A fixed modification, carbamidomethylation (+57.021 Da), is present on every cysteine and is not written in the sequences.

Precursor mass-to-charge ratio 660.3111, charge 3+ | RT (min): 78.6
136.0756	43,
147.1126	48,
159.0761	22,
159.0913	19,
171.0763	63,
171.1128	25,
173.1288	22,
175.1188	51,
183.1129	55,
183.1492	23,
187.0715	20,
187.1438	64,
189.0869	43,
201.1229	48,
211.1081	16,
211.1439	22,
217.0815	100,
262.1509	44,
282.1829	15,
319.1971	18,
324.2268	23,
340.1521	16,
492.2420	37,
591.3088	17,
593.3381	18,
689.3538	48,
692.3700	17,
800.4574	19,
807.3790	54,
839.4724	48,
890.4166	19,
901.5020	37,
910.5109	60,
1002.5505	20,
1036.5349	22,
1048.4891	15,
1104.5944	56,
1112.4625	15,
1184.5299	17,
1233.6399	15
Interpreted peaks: y(1) at 175.12; a(2) at 189.09; b(2) at 217.08; y(5) at 593.34; y(7) at 839.47; y(8) at 910.51; y(10) at 1104.59; y(11) at 1233.64
Peptide: TDADDDIEGHAFVFTIGR (prob. 90%)
Modified residues: none | Calculated monoisotopic mass: 1977.9068 Da | Cleavages seen: 7 of 17 | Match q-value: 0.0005 | Neutral mass: 1977.911 Da

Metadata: The analysed material came from Microbacterium sp. Recorded for this sample: strain: HG3. Digest: trypsin. These spectra were measured on Q Exactive HF.